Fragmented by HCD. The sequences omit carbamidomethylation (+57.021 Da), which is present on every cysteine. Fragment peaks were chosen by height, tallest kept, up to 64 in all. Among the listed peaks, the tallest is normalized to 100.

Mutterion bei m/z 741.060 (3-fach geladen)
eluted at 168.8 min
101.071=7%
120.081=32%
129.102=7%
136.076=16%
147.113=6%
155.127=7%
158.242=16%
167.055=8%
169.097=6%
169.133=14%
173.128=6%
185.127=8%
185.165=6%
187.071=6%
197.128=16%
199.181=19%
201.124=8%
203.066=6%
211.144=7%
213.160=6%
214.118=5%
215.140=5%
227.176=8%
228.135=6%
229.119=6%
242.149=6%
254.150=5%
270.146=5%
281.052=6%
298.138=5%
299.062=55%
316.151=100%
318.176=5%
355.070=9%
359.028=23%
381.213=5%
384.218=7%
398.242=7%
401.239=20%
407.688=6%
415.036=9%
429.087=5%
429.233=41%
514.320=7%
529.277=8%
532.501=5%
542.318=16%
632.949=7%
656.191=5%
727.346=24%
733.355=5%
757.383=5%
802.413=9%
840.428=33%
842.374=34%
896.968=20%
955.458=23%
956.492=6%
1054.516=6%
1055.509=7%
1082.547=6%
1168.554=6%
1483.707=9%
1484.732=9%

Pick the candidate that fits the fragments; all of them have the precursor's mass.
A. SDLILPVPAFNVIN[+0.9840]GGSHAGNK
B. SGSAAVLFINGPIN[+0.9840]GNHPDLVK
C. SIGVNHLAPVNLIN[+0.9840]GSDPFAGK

Best fit: A

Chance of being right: 99%
Peak identities: [(120.081, "immonium F"), (129.102, "y1-H2O"), (147.113, "y1"), (169.097, "int PA"), (169.133, "int PV-CO"), (185.165, "int VI-CO"), (197.128, "int PV"), (199.181, "int LI-CO"), (201.124, "int DL-CO"), (203.066, "b2"), (211.144, "int LP"), (213.160, "int VI"), (214.118, "int NV"), (227.176, "int LI"), (229.119, "int DL"), (298.138, "b3-H2O"), (316.151, "b3"), (318.176, "y3"), (401.239, "a4"), (429.233, "b4"), (514.320, "a5"), (529.277, "int PAFNV"), (542.318, "b5"), (727.346, "y8"), (733.355, "y15-H2O^2"), (840.428, "y17^2"), (842.374, "y9"), (896.968, "y18^2"), (955.458, "y10"), (1054.516, "y11")]